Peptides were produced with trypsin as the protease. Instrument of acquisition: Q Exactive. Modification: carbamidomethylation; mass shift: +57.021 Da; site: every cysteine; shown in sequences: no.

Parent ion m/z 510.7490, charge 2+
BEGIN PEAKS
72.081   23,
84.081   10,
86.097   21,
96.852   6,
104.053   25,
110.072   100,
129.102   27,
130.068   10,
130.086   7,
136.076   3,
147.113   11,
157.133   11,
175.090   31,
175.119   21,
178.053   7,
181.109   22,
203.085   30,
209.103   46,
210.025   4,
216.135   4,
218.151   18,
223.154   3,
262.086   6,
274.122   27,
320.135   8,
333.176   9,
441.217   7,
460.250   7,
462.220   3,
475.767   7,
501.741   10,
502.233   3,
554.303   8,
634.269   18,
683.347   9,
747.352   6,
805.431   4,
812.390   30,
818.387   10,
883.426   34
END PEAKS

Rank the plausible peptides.
HAEELHER
Match confidence: confident
Alternatives: none in contention

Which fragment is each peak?
110.072: immonium H
209.103: b2
883.426: y7
812.390: y6
181.109: a2
86.097: immonium L/I
175.119: y1
501.741: precursor-H2O++
683.347: y5
320.135: b3-H2O
554.303: y4
441.217: y3
502.233: precursor-NH3++